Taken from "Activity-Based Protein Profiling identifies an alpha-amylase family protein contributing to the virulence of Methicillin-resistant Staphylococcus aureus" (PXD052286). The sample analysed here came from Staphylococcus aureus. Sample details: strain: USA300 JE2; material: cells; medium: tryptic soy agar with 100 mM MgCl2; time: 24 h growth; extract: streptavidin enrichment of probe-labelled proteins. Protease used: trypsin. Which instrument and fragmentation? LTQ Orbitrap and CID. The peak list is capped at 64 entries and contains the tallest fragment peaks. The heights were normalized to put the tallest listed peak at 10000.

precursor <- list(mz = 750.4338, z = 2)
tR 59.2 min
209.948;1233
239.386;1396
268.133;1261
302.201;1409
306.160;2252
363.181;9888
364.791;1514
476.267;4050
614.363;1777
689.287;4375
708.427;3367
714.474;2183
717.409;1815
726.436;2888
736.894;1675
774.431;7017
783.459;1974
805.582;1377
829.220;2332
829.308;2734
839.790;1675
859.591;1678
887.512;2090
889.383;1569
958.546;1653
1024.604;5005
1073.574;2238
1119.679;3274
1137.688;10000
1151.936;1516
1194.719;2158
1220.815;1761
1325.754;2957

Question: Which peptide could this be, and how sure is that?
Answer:
1) SIIIDAIGQLIGMR	0.99

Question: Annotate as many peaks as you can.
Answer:
| m/z | ion |
|---|---|
| 1137.688 | b11 |
| 363.181 | y3 |
| 774.431 | y7 |
| 1024.604 | b10 |
| 476.267 | y4 |
| 708.427 | b7-H2O |
| 1119.679 | b11-H2O |
| 1325.754 | b13 |
| 726.436 | b7 |
| 306.160 | y2 |
| 1073.574 | y10 |
| 1194.719 | b12 |
| 887.512 | y8 |
| 783.459 | b8 |
| 717.409 | y6 |
| 958.546 | y9 |

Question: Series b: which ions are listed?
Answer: b7, b8, b10, b11, b12 and b13.

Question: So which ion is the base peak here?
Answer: The peak at m/z 1137.688 is assigned to b11, which represents the first 11 residues (SIIIDAIGQLI), charge 1+.